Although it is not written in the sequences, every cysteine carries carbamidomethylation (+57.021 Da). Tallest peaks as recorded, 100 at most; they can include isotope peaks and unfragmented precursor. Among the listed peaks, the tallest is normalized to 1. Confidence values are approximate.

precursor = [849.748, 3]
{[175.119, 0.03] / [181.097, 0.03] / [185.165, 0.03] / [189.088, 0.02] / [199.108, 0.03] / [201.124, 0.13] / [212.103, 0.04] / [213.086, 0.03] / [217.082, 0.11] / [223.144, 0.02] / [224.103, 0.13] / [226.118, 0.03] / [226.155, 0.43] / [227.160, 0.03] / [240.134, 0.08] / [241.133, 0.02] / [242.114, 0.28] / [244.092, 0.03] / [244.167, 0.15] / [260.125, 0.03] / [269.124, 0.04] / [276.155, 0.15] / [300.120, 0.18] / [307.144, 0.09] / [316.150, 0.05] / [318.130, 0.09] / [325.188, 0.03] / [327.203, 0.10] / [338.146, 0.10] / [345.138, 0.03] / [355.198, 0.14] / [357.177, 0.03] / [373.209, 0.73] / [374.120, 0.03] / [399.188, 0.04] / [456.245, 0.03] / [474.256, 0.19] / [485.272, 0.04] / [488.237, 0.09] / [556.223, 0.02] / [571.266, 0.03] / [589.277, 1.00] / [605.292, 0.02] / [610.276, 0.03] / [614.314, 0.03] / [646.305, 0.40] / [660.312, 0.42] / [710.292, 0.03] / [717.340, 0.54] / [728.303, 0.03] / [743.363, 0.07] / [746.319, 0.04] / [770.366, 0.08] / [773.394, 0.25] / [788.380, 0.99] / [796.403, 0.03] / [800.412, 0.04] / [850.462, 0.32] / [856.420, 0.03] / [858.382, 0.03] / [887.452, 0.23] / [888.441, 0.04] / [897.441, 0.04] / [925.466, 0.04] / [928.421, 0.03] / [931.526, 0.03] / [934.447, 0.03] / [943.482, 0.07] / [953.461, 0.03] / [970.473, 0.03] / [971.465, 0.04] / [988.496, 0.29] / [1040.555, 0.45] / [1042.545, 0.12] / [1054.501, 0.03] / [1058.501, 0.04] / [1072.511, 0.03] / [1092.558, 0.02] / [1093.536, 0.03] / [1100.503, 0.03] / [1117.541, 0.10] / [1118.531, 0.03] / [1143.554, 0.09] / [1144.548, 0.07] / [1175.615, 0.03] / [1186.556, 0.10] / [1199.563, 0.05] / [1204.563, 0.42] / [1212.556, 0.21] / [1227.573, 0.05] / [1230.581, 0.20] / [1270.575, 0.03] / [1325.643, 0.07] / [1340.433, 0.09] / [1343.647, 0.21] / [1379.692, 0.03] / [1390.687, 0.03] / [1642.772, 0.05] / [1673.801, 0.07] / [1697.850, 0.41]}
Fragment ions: 276.155 is y2 +KQ[Deamidated], 474.256 is y4 +TP, 589.277 is y5 +D, 646.305 is y6 +G, 717.340 is y7 +A, 788.380 is y8 +A, 887.452 is y9 +V, 988.496 is y10 +T, 1117.541 is y11 +E, 1204.563 is y12 +S, 1673.801 is y17, 260.125 is b3 +ATS, 373.209 is b4 +I, 488.237 is b5 +D, 746.319 is b7 +EE, 971.465 is b9 +KP, 1072.511 is b10 +T, 1143.554 is b11 +A, 1230.581 is b12 +S, 1343.647 is b13 +I, 456.245 is y4-H2O, 571.266 is y5-H2O, 770.366 is y8-H2O, 970.473 is y10-H2O, 1100.503 is y11-NH3, 1186.556 is y12-H2O, 242.114 is b3-H2O, 355.198 is b4-H2O, 728.303 is b7-H2O, 953.461 is b9-H2O, 1054.501 is b10-H2O, 1212.556 is b12-H2O, 1325.643 is b13-H2O, 1642.772 is b16-H2O, 181.097 is internal-PT-H2O, 189.088 is internal-TS, 199.108 is internal-PT, 201.124 is internal-SI, 217.082 is internal-SE, 226.155 is internal-KP, 244.092 is internal-AGD, 300.120 is internal-SET-H2O, 316.150 is internal-SID, 318.130 is internal-SET, 327.203 is internal-KPT, 345.138 is internal-AGDT, 357.177 is internal-PTAS, 374.120 is internal-DEE, 227.160 is internal-KP isotope, 1144.548 is b11 isotope
Rank 1: ATSIDEEKPTASISETVAAGDTPKQ[Deamidated]
Certainty: 0.99
Modified residues: deamidation on Q25
Elemental formula: C106H175N27O45
Theoretical neutral mass: 2546.2235 Da
Matched intensity: 68%
Bond coverage: 19 of 24
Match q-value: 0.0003
From protein: Uncharacterized protein (BJF96_g2424, A0AA44WNW9)
Species: Verticillium dahliae
Measured neutral mass: 2546.222 Da
Residues the ladder does not order: A1-S3, T22-P23, K24-Q25

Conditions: Derived from Verticillium dahliae JR2. Sample details: strain: JR2; material: mycelium; medium: potato dextrose medium; time: 72 h growth; extract: GFP-Trap affinity pull-down. Digestion was done with trypsin. Data acquired on Q Exactive HF. These are deconvoluted peaks, so an ion of higher charge, the precursor included, can appear at its 1+ m/z.